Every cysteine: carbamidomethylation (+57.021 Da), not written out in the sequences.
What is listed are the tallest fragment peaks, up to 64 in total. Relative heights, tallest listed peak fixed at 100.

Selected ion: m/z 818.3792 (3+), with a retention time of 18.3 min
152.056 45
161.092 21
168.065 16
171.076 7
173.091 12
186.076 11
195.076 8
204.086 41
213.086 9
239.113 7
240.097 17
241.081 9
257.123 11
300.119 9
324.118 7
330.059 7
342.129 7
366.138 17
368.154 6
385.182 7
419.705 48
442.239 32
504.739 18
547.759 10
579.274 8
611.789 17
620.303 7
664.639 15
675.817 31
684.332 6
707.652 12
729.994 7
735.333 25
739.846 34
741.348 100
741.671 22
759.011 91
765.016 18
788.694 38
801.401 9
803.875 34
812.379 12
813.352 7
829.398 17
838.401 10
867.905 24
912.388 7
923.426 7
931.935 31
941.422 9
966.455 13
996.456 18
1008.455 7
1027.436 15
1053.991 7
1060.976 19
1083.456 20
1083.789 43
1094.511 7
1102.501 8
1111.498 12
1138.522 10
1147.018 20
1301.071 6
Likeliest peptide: RAACEQLHQQQQQQQEETAAA (prob. 99%)
Modifications: only the fixed ones
Chemical formula: C97H157N35O38S
Theoretical neutral mass: 2452.1149 Da
Error: +0.3 ppm
Backbone bonds with an ion: 13 of 20
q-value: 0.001
Precursor neutral mass: 2452.116 Da
Explained peaks:
m/z 161.09: y2
m/z 385.18: internal-QQQ
m/z 547.76: b9++
m/z 611.79: b10++
m/z 675.82: b11++
m/z 739.85: b12++
m/z 801.40: a7
m/z 803.88: b13++
m/z 812.38: precursor-H2O+++
m/z 829.40: b7
m/z 867.91: b14++
m/z 923.43: b15-NH3++
m/z 931.94: b15++
m/z 966.46: b8
m/z 996.46: b16++
m/z 1060.98: b17++
m/z 1094.51: b9
m/z 1102.50: b18-H2O++
m/z 1111.50: b18++
m/z 1147.02: b19++

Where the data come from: The protease used was trypsin. Ion dissociation was performed by HCD.